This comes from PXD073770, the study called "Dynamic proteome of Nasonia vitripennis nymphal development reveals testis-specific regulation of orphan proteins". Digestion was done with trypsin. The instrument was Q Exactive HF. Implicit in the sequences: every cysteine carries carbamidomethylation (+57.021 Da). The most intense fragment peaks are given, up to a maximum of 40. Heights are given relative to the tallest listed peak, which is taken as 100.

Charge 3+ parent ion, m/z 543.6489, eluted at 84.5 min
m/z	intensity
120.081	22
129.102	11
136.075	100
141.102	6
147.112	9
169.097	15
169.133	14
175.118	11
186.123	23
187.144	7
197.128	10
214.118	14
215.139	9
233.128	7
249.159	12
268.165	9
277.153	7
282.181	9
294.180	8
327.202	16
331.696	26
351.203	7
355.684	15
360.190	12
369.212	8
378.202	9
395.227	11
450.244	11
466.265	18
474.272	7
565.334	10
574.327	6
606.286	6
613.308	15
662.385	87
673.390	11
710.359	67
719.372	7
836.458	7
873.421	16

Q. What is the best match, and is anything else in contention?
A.
- LYTLVTYIPVATFK [very high]

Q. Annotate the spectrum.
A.
immonium F 120.08
y1-H2O 129.10
immonium Y 136.08
y1 147.11
int PV-CO 169.13
int TL-CO 187.14
int PV 197.13
int TL 215.14
a2 249.16
int PVA 268.17
b2 277.15
y2 294.18
y6++ 331.70
b3-H2O 360.19
int PVAT 369.21
b3 378.20
y3 395.23
y4 466.27
y5 565.33
y6 662.39
b6-H2O 673.39
b7-H2O 836.46
Probably mixed in: NVIFPAIYPYFQR [z=3] - y1 175.12, b2 214.12, b3 327.20, y3 450.24, b4 474.27, y4 613.31, y5 710.36, y6 873.42